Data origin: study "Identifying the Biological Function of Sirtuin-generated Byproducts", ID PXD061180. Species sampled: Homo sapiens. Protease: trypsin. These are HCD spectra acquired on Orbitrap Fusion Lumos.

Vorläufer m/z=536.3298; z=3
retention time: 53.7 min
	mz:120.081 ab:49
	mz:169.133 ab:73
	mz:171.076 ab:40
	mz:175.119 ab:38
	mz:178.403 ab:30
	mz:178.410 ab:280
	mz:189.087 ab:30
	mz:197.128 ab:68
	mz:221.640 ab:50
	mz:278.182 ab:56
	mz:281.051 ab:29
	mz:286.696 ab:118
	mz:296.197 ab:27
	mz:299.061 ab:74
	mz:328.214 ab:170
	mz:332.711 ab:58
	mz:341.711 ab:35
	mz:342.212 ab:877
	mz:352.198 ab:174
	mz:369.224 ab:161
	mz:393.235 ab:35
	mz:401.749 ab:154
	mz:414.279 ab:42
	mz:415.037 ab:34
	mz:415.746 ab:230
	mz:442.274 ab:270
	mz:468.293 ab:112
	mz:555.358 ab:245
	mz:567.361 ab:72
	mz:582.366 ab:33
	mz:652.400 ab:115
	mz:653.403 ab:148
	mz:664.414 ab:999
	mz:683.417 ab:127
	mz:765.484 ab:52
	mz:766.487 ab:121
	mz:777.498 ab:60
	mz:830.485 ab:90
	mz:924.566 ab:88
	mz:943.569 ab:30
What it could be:
#1 (tmtpro)-HLQFIPVVPPR (firm)
Formula: C71[13C]7H124N18[15N]2O16
Precursor mass error: -0.2 ppm
Intensity explained: 73%
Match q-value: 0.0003
Protein match: Dystroglycan 1 (DAG1, Q14118)
Residues: 715-725
Precursor neutral mass: 1605.968 Da
Ion assignments:
- 175.119: y1
- 369.224: y3
- 468.293: y4
- 567.361: y5
- 664.414: y6
- 332.711: y6 2+
- 777.498: y7
- 924.566: y8
- 442.274: b1
- 221.640: b1 2+
- 555.358: b2
- 278.182: b2 2+
- 683.417: b3
- 342.212: b3 2+
- 830.485: b4
- 415.746: b4 2+
- 943.569: b5
- 352.198: y3-NH3
- 414.279: a1
- 169.133: internal PV-CO
- 197.128: internal PV
- 296.197: internal PVV
- 120.081: imm. F